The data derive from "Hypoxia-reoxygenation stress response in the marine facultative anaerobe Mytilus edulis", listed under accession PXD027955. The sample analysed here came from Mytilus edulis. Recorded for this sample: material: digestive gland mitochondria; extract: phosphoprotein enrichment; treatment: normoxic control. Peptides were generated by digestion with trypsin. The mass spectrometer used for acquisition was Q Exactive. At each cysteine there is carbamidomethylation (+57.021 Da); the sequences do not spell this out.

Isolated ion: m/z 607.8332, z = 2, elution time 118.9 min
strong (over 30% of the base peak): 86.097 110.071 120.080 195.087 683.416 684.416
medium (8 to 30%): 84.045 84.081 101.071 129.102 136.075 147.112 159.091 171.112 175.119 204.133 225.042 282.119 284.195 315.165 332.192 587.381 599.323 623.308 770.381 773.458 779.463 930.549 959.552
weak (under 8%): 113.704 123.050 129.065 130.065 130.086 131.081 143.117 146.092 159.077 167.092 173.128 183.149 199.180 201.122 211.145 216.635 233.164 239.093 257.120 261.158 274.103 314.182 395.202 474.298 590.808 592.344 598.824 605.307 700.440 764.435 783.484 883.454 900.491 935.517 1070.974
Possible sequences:
* HGSLLDFLQGK (0.90)
PTMs: none; Elemental formula: C55H87N15O16; Theoretical neutral mass: 1213.6455 Da; Precursor error: +5.2 ppm; Explained intensity: 57%; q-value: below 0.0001; Protein: Tyrosine-protein kinase (MEDL_67357, A0A8S3VDI7); Protein positions: 333-343; Organism: Mytilus edulis; Residues whose order the peaks leave open: H1-G2, L5-D6
Matched peaks:
84.045  Imm-Q-NH3
84.081  Imm-K-NH3
86.097  Imm-L/I
101.071  Imm-Q
110.071  Imm-H
120.080  Imm-F
129.102  y1-H2O
130.086  y1-NH3
147.112  y1
167.092  a2
173.128  internal SL-CO
195.087  b2
201.122  internal SL
204.133  y2
233.164  internal FL-CO
261.158  internal FL
282.119  b3
314.182  y3-H2O
315.165  y3-NH3
332.192  y3
395.202  b4
592.344  y5
598.824  precursor-H2O++
605.307  b6-H2O
623.308  b6
770.381  b7